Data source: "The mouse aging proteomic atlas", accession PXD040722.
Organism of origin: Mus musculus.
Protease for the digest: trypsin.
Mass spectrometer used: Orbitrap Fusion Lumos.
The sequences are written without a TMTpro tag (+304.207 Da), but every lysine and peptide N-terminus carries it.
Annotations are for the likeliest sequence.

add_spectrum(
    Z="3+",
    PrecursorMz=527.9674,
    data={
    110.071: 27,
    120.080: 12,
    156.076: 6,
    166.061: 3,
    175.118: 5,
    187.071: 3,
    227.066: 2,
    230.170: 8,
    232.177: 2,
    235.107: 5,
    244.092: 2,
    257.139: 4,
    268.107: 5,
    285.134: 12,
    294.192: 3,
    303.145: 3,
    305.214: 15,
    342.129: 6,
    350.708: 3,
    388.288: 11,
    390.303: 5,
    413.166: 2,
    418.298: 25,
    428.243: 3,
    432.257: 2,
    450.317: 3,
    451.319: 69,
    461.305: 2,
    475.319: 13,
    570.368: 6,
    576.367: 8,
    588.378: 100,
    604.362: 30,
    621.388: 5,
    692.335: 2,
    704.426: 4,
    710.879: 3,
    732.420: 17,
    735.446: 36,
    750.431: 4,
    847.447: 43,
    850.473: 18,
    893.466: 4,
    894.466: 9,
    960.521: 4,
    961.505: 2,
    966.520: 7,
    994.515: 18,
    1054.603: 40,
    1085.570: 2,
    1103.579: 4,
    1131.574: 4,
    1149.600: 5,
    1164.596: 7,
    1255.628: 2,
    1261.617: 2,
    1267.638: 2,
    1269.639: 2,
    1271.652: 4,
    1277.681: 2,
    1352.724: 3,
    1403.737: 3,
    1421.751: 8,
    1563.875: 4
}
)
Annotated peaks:
451.319 → y1 +K
588.378 → y2 +H
735.446 → y3 +F
850.473 → y4 +N(deam)
1164.596 → y7 +GEQ
418.298 → b1 +L
475.319 → b2 +G
604.362 → b3 +E
732.420 → b4 +Q
847.447 → b5 +N(deam)
994.515 → b6 +F
1131.574 → b7 +H
570.368 → y2-H2O
961.505 → y5-NH3
390.303 → a1
576.367 → a3
704.426 → a4
966.520 → a6
1103.579 → a7
187.071 → internal-GE
244.092 → internal-QN(deam)
257.139 → internal-FH-CO
285.134 → internal-FH
110.071 → imm(H)
120.080 → imm(F)
305.214 → intact tag
Candidate: LGEQN(deam)FHK
Probability correct: 99%
PTMs: deamidation on N5
Molecular formula: C59[13C]14H114N14[15N]4O20
Precursor mass error: -0.3 ppm
Share of listed intensity explained: 73%
Cleavages seen: 7 of 7
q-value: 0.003